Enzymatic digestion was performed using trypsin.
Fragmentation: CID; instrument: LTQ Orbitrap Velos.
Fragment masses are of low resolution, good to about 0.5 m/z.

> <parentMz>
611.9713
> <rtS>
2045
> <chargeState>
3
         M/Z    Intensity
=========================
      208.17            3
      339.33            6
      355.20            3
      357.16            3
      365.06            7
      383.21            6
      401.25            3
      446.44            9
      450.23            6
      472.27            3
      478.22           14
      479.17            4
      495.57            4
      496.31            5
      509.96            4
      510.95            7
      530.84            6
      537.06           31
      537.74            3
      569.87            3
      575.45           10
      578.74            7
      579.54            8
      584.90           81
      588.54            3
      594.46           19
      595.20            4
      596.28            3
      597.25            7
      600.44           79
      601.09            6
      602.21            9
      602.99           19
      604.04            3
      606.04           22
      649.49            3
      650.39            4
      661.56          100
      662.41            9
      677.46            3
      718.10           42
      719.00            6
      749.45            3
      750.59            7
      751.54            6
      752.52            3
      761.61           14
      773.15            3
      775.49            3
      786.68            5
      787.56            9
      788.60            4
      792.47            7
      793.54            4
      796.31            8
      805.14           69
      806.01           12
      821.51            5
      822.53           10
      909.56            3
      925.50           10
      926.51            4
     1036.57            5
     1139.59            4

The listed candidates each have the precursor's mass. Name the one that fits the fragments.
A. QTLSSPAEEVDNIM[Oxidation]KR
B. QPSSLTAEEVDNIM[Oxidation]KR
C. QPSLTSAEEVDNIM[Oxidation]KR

Option B: QPSSLTAEEVDNIM[Oxidation]KR.

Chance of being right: 99%
Interpreted peaks: 661.56 (y11++); 805.14 (y14++); 718.10 (y12++); 537.06 (y14+++); 606.04 (precursor-H2O+++); 761.61 (y13++); 925.50 (b9-H2O+); 575.45 (y9++); 446.44 (y7++); 602.21 (y10-H2O++ or y10-NH3++); 792.47 (y6+); 510.95 (y8++); 597.25 (b6-NH3+); 450.23 (y3+); 496.31 (b5-NH3+); 926.51 (b9-H2O+ iso1); 793.54 (y6+ iso1); 677.46 (y5+); 208.17 (b2-H2O+); 472.27 (b9++)